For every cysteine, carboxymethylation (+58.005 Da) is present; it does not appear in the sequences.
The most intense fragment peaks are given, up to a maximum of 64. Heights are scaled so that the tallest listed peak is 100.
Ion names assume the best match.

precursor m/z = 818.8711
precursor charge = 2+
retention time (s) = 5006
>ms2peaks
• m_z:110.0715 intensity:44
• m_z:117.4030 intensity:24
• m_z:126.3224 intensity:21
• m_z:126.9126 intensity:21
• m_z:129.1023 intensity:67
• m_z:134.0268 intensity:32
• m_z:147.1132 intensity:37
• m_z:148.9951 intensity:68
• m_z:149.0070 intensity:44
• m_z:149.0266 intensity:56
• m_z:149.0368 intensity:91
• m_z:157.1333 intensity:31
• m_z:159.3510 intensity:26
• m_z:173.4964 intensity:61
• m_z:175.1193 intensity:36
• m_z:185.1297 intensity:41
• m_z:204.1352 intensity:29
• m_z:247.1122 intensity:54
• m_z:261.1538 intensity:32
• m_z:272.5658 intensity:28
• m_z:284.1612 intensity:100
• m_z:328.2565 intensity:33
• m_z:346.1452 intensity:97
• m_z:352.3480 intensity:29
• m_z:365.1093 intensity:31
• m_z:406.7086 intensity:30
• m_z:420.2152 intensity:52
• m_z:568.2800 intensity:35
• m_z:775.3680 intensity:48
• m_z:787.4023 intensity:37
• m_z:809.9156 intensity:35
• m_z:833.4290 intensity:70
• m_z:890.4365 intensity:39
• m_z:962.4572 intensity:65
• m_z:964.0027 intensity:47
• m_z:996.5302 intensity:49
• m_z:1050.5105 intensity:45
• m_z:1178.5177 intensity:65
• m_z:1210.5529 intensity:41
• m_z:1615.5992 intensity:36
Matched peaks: 147.1132 (y1 +K), 204.1352 (y2 +G), 420.2152 (y4 +ES), 962.4572 (y9), 1178.5177 (y11 +SE), 185.1297 (b2 +LA), 346.1452 (b3 +C), 129.1023 (y1-H2O), 157.1333 (a2)
Assignment: LACLSEEGNEIESGK
Confidence: 99%
PTMs: only the fixed ones; Error: -1.3 ppm; Share of listed intensity explained: 26%; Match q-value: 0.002; Organism: Homo sapiens; Precursor neutral mass: 1635.728 Da

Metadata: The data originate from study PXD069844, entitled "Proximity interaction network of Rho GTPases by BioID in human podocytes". Taxon: Homo sapiens. Sample conditions: material: immortalized podocytes, streptavidin pulldown; treatment: BioID bait Cdc42; genotype: wild type. Proteolysis was carried out with trypsin. What were the spectra measured on? Orbitrap Fusion.